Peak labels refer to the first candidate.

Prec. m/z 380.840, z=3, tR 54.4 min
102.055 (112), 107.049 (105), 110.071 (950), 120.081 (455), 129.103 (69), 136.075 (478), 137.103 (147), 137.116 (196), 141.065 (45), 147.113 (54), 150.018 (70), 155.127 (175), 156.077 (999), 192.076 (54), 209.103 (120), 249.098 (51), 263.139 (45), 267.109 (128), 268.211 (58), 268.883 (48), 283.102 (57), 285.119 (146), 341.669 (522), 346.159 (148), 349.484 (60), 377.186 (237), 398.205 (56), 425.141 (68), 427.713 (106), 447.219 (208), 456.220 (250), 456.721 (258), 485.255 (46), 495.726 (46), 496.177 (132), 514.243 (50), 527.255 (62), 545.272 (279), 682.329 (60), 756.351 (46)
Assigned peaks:
mz,ion
156.077,y1 +H
285.119,y2 +E
398.205,y3 +L
545.272,y4 +F
682.329,y5 +H
341.669,y5²⁺
377.186,y6²⁺ +A
427.713,y7²⁺ +T
456.220,y8²⁺ +G
267.109,y2-H2O
527.255,y4-H2O
447.219,y8-H2O²⁺
209.103,int AH
102.055,immonium E
110.071,immonium H
120.081,immonium F
456.721,y8²⁺+i
First choice: NN(+0.98)GTAHFLEH (highly likely, 90%); else N(+0.98)NGTAHFLEH (less likely, 10%)
Mods: deamidation on N2
Chemical formula: C49H69N15O17
Matched intensity: 69%
Cleavages seen: 8 of 9
Neutral mass: 1139.498 Da

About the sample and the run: Organism of origin: Homo sapiens. Experimental condition: material: formalin-fixed paraffin-embedded tumor tissue; clinical group: diffuse large B-cell lymphoma; mixed: patient tumor and super-SILAC cell line standard; extract: tryptic peptides, strong anion exchange fractionation. Which fragmentation method? HCD.